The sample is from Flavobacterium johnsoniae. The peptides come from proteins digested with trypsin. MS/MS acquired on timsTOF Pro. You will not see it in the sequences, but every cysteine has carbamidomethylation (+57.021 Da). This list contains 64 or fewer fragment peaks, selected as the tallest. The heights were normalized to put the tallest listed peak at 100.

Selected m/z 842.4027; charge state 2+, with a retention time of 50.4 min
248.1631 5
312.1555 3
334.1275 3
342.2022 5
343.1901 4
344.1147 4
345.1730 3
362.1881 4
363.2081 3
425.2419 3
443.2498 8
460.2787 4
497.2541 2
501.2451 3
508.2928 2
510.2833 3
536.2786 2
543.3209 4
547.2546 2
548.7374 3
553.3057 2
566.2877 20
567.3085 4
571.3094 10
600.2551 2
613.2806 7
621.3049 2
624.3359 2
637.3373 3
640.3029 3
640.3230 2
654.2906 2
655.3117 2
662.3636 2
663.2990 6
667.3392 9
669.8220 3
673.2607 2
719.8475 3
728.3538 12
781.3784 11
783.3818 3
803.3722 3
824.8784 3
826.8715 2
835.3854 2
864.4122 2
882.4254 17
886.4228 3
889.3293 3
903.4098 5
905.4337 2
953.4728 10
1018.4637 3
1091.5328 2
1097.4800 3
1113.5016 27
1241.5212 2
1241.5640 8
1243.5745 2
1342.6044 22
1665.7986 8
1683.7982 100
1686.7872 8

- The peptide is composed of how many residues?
  It contains 15 residues.

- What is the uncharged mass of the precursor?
  Neutral mass = 2 × (m/z − 1.00728) = 1682.791 Da.

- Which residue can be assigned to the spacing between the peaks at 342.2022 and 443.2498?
  The residue matching the gap of 101.0476 is threonine (T), residue mass 101.0477.

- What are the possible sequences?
  LDITQCATNTGFNTK
Chance of being right: 99%
Runners-up: none found

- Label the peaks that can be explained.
  248.1631 -> y2; 566.2877 -> y5; 667.3392 -> y6; 781.3784 -> y7; 882.4254 -> y8; 953.4728 -> y9; 1113.5016 -> y10; 1241.5640 -> y11; 1342.6044 -> y12; 728.3538 -> y13++; 342.2022 -> b3; 443.2498 -> b4; 571.3094 -> b5; 903.4098 -> b8; 345.1730 -> y3-NH3; 864.4122 -> y8-H2O; 548.7374 -> y10-NH3++; 663.2990 -> y12-NH3++; 719.8475 -> y13-NH3++; 425.2419 -> b4-H2O; 553.3057 -> b5-H2O; 1683.7982 -> prec

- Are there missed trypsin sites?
  No missed cleavages.

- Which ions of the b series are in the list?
  b3, b4, b5 and b8.

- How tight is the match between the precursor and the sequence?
  m/z calculated: 842.4040. Resulting error: -1.5 ppm.

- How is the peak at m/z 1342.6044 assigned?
  m/z 1342.6044 is labelled y12, which refers to the last 12 residues (TQCATNTGFNTK), charge 1+.